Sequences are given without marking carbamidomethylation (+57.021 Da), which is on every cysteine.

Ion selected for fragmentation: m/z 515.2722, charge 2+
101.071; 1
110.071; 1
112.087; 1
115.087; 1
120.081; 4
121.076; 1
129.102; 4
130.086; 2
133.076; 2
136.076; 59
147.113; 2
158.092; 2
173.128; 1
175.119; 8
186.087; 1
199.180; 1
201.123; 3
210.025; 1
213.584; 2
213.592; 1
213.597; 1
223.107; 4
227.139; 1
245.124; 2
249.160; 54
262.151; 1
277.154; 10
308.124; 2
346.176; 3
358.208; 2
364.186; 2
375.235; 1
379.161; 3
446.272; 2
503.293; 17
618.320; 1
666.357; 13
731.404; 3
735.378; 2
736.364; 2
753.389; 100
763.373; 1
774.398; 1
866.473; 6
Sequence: YISYGALSR [firm]
Modified residues: none
Chemical formula: C47H72N12O14
Share of listed intensity explained: 88%
Bonds covered: 8 of 8
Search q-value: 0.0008
Residues the ladder does not order: none
Fragment ions: 175.119 y1 | 262.151 y2 | 375.235 y3 | 446.272 y4 | 503.293 y5 | 666.357 y6 | 753.389 y7 | 866.473 y8 | 277.154 b2 | 364.186 b3 | 158.092 y1-17 | 245.124 y2-17 | 358.208 y3-17 | 735.378 y7-18 | 736.364 y7-17 | 346.176 b3-18 | 249.160 a2 | 173.128 internal-IS-28 | 201.123 internal-IS | 308.124 internal-SYG | 379.161 internal-SYGA | 112.087 imm R-17 | 136.076 imm Y

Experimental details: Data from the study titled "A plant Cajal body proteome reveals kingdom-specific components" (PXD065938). Biological source: Nicotiana benthamiana. Conditions of this sample: material: leaf; extract: streptavidin-enriched biotinylated proteins; treatment: biotin labelling; method: Q Exactive HF, top7; pooled peak list. The proteins were cleaved with trypsin. The peak lists were processed by MaxQuant, which moves fragments of known charge to their 1+ m/z.